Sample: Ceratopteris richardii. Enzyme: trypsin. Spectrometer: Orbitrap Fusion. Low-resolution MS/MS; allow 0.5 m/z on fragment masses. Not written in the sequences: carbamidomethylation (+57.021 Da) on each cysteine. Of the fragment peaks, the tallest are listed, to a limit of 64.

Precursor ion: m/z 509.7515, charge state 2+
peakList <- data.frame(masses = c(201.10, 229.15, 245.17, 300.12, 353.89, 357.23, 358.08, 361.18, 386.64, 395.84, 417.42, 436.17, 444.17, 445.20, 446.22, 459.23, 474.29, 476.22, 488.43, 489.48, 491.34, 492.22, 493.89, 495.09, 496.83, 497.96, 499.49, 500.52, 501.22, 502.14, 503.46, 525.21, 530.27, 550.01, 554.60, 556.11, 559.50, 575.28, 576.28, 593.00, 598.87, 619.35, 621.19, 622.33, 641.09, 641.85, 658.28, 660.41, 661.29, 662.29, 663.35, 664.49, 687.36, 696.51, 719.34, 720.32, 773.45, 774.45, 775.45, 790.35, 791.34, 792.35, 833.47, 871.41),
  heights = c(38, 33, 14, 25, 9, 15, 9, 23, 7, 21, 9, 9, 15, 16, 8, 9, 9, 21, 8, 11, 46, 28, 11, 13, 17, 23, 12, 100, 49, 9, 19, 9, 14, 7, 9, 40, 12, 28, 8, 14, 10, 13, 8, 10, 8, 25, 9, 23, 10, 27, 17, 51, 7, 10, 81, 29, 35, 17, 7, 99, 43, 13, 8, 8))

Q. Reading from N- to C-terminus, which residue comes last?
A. R (arginine).

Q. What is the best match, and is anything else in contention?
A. {"DLAGSVDWR": 0.99}

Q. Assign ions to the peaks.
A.
201.10	a2
229.15	b2
300.12	b3
357.23	b4
361.18	y2
386.64	y7-H2O 2+
395.84	y7 2+
444.17	b5
476.22	y3
500.52	parent-H2O 2+
525.21	b6-H2O
575.28	y4
576.28	y4 isotope
658.28	b7
662.29	y5
719.34	y6
720.32	y6 isotope
790.35	y7
791.34	y7 isotope

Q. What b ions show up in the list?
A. b2, b3, b4, b5 and b7.

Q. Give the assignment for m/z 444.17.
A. At m/z 444.17 the ion is b5, which denotes the first 5 residues (DLAGS), charge 1+.

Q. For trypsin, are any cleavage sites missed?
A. Missed sites: 0.

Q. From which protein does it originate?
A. Uncharacterized protein (KP509_04G100700, A0A8T2V292), residues 139 to 147.